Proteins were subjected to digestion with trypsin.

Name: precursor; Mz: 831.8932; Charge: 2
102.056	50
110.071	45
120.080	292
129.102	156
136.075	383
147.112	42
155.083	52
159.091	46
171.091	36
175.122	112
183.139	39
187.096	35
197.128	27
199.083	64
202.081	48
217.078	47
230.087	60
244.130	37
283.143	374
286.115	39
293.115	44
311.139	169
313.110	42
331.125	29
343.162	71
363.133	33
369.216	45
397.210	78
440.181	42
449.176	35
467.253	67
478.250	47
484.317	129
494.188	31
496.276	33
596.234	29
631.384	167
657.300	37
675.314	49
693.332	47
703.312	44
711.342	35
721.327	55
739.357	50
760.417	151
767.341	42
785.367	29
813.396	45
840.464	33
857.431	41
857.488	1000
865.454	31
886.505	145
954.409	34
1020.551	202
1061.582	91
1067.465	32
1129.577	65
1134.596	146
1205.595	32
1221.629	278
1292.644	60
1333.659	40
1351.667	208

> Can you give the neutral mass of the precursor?
With 1.00728 as the proton mass, (m/z − 1.00728) × 2 = 1661.772 Da.

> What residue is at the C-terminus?
Arginine, written R.

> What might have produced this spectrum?
YYDSNYPEFPVLR, confident

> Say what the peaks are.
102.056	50 Imm-E
110.071	45 ?
120.080	292 Imm-F
129.102	156 ?
136.075	383 Imm-Y
147.112	42 ?
155.083	52 ?
159.091	46 ?
171.091	36 ?
175.122	112 y(1)
183.139	39 ?
187.096	35 ?
197.128	27 PV internal
199.083	64 ?
202.081	48 SN internal
217.078	47 ?
230.087	60 ?
244.130	37 ?
283.143	374 ?
286.115	39 ?
293.115	44 ?
311.139	169 ?
313.110	42 ?
331.125	29 ?
343.162	71 ?
363.133	33 ?
369.216	45 ?
397.210	78 ?
440.181	42 ?
449.176	35 ?
467.253	67 ?
478.250	47 ?
484.317	129 ?
494.188	31 ?
496.276	33 ?
596.234	29 ?
631.384	167 ?
657.300	37 ?
675.314	49 ?
693.332	47 ?
703.312	44 ?
711.342	35 ?
721.327	55 ?
739.357	50 ?
760.417	151 ?
767.341	42 ?
785.367	29 ?
813.396	45 ?
840.464	33 y(7)-NH3
857.431	41 ?
857.488	1000 y(7)
865.454	31 ?
886.505	145 ?
954.409	34 ?
1020.551	202 y(8)
1061.582	91 ?
1067.465	32 ?
1129.577	65 ?
1134.596	146 y(9)
1205.595	32 ?
1221.629	278 y(10)
1292.644	60 ?
1333.659	40 ?
1351.667	208 ?

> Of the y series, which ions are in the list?
y1, y7, y8, y9 and y10.

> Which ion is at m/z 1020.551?
m/z 1020.551 = y(8); the last 8 residues (YPEFPVLR), charge 1+.

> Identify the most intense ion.
The peak at m/z 857.488 is the ion y(7), which here means the last 7 residues (PEFPVLR), charge 1+.

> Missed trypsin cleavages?
Zero.